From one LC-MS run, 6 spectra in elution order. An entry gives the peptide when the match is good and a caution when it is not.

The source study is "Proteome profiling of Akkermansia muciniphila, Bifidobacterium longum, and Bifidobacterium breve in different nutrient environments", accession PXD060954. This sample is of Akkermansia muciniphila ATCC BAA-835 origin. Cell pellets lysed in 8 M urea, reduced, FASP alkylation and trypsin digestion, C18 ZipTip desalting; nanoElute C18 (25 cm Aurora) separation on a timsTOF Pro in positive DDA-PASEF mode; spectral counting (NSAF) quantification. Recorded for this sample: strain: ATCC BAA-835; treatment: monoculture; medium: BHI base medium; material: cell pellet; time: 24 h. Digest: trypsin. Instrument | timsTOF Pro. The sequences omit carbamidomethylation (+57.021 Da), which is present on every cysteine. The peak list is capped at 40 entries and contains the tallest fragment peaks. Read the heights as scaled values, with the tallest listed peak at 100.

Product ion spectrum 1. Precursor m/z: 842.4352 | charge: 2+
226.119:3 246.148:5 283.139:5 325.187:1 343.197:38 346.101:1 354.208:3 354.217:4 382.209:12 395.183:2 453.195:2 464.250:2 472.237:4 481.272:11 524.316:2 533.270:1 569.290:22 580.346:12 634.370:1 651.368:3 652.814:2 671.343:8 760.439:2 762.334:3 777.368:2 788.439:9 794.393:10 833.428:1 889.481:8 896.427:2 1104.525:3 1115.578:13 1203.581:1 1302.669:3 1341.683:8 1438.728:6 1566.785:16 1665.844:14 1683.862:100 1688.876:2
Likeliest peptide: PANVVVAHTPEPEPQV
Probability correct: 99%
Modifications: none
Calculated mass: 1682.8628 Da
Backbone bonds with an ion: 11 of 15
Labelled peaks: internal-PQ 226.119; y2 246.148; b3 283.139; y3-H2O 325.187; y3 343.197; b4 382.209; internal-PEPE 453.195; b5-NH3 464.250; y4 472.237; b5 481.272; y5 569.290; b6 580.346; b13++ 671.343; a8 760.439; y7-H2O 777.368; b8 788.439; precursor-H2O++ 833.428; b9 889.481; y8 896.427; y10 1104.525; b11 1115.578; y11 1203.581; y12 1302.669; b13 1341.683; b14 1438.728; b15 1566.785; precursor 1683.862

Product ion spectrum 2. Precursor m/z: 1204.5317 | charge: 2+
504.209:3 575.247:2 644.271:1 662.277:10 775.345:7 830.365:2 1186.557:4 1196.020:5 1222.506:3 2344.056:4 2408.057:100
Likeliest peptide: M[Oxidation]QIDASPANYDPNSIGNNW[Dioxidation]PR
Probability correct: 35%
Labelled peaks: b4 504.209; b5 575.247; b6-H2O 644.271; b6 662.277; y6 775.345; b8 830.365; y10 1186.557; precursor-NH3++ 1196.020; b11 1222.506; precursor 2408.057

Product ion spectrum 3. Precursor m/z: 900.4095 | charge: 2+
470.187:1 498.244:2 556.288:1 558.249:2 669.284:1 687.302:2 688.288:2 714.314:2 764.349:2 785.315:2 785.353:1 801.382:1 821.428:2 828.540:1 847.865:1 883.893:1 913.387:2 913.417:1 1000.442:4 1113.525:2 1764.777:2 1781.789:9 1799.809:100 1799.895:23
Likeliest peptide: AQTEQEISQAESHDAR
Probability correct: 90%
Modifications: none
Calculated mass: 1798.8082 Da
Backbone bonds with an ion: 7 of 15
Labelled peaks: y4 498.244; b5 558.249; b6-H2O 669.284; b6 687.302; y6 714.314; y7 785.353; y8 913.417; y9 1000.442; y10 1113.525; precursor 1799.809

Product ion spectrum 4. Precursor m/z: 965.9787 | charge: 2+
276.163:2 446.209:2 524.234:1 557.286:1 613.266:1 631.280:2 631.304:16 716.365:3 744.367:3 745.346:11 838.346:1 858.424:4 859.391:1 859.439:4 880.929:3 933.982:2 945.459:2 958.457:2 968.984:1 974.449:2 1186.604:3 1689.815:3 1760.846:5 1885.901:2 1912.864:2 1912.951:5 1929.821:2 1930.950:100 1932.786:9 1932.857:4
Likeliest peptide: VAAGM[Oxidation]GQITEVINPEETR
Probability correct: 99%
Modifications: oxidation on M5
Calculated mass: 1929.9466 Da
Backbone bonds with an ion: 10 of 17
Labelled peaks: y2 276.163; b5 446.209; b7-H2O 613.266; b7 631.280; y5 631.304; b8 744.367; y6 745.346; y7 858.424; y16++ 880.929; precursor-CH4SO++ 933.982; b10 974.449; b12 1186.604; y15 1689.815; y16 1760.846; precursor 1930.950

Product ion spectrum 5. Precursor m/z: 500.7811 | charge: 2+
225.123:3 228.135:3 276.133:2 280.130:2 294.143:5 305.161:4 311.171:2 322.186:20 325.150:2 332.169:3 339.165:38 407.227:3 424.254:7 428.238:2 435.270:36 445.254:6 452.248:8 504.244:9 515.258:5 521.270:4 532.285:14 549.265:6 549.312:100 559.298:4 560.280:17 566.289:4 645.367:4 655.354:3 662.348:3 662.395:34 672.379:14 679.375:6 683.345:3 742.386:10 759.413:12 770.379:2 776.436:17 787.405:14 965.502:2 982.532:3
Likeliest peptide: [Glu->pyro-Glu]-ELNLNLFR
Probability correct: 75%
Labelled peaks: b2 225.123; internal-LN 228.135; y2-NH3 305.161; a3 311.171; y2 322.186; b3 339.165; a4 424.254; y3 435.270; b4 452.248; y4-NH3 532.285; b5-NH3 549.265; y4 549.312; b5 566.289; y5-NH3 645.367; b6-NH3 662.348; y5 662.395; b6 679.375; y6-NH3 759.413; y6 776.436

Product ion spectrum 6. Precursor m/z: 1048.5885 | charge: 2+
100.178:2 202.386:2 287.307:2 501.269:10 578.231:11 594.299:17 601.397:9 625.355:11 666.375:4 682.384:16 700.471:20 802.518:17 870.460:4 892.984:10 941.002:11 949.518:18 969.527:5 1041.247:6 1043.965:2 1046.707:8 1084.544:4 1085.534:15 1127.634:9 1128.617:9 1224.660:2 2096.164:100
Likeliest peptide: VVIGAGQGSSIDPNTVLLVTR
Probability correct: 90%
Modifications: none
Calculated mass: 2095.1637 Da
Backbone bonds with an ion: 8 of 20
Labelled peaks: y5 601.397; b7 625.355; b8 682.384; y6 700.471; y18++ 892.984; y19-NH3++ 941.002; y19++ 949.518; b11 969.527; b12 1084.544; y10 1127.634; precursor 2096.164